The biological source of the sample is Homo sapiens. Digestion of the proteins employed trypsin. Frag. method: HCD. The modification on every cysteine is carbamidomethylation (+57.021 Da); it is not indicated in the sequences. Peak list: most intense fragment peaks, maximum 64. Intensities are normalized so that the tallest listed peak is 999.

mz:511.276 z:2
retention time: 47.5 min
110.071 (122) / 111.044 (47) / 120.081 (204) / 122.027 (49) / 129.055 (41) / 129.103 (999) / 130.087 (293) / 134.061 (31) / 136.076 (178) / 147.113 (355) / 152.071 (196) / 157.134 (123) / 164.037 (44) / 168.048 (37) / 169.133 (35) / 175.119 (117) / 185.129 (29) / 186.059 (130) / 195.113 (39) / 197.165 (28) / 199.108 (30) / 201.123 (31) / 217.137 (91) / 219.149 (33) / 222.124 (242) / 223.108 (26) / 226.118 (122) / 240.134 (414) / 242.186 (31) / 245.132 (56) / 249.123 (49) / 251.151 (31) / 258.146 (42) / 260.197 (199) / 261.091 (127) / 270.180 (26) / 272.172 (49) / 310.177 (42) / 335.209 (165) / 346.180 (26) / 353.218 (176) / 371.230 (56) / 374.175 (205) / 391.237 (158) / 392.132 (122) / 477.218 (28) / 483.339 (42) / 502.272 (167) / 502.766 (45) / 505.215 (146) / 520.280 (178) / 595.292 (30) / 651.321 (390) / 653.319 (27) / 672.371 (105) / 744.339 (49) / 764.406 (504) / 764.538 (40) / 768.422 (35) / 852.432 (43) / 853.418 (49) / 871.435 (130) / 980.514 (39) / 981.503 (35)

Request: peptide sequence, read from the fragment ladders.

Neutral mass 1020.537 Da (precursor m/z 511.276, 2+).

Starting from water plus a proton (19.018), the y series reads from the C-terminus:
y1 147.113: +128.095 = K
y2 260.197: +113.084 = L/I
y3 391.237: +131.040 = M
y4 520.280: +129.043 = E
y5 651.321: +131.041 = M
y6 764.406: +113.085 = L/I
Gap from the last y ion to MH+: 257.14 = a mass that would fit E + K, or R + T

b ladder, read from the N-terminal end, beginning with a proton (1.007):
b2 258.146: +257.139 = a mass that would fit E + K, or R + T
b3 371.230: +113.084 = L/I
b4 502.272: +131.042 = M

From these steps alone: {257.139}LMEMLK. Leu and Ile weigh the same, so both are written L.

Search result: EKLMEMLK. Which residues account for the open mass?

257.139 = EK (calculated 257.138)
Peptide mass: 1020.535 Da (calculated).

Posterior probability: 0.99
What each peak is: y1-H2O = 129.103, y1-NH3 = 130.087, y1 = 147.113, b2-H2O = 240.134, y2-H2O = 242.186, b2 = 258.146, y2 = 260.197, b3-H2O = 353.218, b3 = 371.230, internal-LME = 374.175, y3 = 391.237, internal-MEM = 392.132, b4 = 502.272, p-NH3++ = 502.766, internal-LMEM = 505.215, y4 = 520.280, y5 = 651.321, b6-H2O = 744.339, y6 = 764.406